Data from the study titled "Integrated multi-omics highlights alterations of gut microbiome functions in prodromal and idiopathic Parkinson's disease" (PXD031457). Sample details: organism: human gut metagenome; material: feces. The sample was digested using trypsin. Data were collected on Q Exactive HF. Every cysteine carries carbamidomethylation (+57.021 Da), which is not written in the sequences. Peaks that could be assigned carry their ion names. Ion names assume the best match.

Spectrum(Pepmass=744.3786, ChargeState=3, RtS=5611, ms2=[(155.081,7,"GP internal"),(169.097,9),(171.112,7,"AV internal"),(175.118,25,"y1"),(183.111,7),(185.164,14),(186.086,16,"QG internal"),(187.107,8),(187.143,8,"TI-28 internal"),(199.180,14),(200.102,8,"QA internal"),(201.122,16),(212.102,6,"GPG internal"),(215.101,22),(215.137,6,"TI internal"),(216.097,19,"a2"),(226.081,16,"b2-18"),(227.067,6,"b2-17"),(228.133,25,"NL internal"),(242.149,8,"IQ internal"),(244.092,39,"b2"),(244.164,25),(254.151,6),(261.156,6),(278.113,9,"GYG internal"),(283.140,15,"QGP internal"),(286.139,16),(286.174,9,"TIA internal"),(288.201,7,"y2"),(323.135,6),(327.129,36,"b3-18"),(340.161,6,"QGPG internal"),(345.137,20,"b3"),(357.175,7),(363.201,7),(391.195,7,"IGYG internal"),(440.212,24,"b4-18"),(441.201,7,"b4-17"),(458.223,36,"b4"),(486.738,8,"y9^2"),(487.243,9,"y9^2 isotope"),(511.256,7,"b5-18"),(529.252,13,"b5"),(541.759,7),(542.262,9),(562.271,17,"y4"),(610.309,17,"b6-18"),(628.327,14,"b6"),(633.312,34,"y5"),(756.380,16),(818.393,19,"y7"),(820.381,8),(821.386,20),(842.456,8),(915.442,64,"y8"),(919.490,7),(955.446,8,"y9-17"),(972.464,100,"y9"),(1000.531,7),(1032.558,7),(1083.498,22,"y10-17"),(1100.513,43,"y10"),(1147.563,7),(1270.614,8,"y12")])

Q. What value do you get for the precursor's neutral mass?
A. 2230.114 Da, the result of (m/z minus 1.00728) times 3.

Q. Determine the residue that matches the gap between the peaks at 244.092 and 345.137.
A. The observed gap, 101.045, agrees with the residue mass of threonine (T), 101.048.

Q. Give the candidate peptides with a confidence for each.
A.
1. NETIAVIGYGIQGPGQACNLR | 99%

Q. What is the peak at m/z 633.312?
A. The ion y5 accounts for m/z 633.312: the last 5 residues (ACNLR), charge 1+.

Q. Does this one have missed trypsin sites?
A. The peptide contains none.

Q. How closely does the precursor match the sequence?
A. -1.1 ppm, based on a calculated m/z of 744.3794.

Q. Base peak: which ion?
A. At m/z 972.464 the ion is y9, which denotes the last 9 residues (GPGQACNLR), charge 1+.